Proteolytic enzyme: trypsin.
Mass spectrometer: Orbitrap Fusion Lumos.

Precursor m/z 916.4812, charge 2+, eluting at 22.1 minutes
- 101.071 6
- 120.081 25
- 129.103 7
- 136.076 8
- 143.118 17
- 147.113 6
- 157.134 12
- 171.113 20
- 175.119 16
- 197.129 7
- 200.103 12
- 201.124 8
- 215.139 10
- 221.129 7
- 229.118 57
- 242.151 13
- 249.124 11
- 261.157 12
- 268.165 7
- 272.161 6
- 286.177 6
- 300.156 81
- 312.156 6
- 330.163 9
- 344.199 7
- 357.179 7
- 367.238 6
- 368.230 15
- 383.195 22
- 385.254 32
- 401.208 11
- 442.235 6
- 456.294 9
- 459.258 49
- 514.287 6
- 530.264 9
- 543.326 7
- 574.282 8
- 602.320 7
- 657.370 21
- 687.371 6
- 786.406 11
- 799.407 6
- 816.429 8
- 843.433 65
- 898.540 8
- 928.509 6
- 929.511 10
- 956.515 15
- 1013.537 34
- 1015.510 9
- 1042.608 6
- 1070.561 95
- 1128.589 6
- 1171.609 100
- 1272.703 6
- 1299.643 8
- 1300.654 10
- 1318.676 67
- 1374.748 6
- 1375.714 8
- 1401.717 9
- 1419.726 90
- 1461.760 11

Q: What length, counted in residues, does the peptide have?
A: 18 amino acid residues.

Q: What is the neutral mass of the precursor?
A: 1830.948 Da; that is (m/z − 1.00728) times 2.

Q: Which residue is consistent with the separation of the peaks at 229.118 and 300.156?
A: Measured gap 71.038 versus residue mass 71.037: a match to alanine (A).

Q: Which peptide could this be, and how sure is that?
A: LDAITFTGGIGENSAPIR
Probability correct: 0.99

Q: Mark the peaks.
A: immonium F = 120.08 | y1 = 175.12 | int(IT-H2O) = 197.13 | a2 = 201.12 | int(IT) = 215.14 | int(TF-CO) = 221.13 | b2 = 229.12 | int(TF) = 249.12 | int(AIT-H2O) = 268.17 | a3 = 272.16 | int(AIT) = 286.18 | b3 = 300.16 | int(GIGE) = 357.18 | y3-NH3 = 368.23 | y3 = 385.25 | y4 = 456.29 | b5 = 514.29 | y5 = 543.33 | y6 = 657.37 | y7 = 786.41 | y8 = 843.43 | y9 = 956.52 | y10 = 1013.54 | y11 = 1070.56 | y12 = 1171.61 | y13 = 1318.68 | y14-H2O = 1401.72 | y14 = 1419.73
Likely interfering peptide: GLAQSTTEILQLDPTNK, 2+, precursor 914.98. Ions: y1 = 147.11 | b2 = 171.11 | b3 = 242.15 | y2 = 261.16 | y4 = 459.26 | y5 = 574.28 | y6 = 687.37 | y8 = 928.51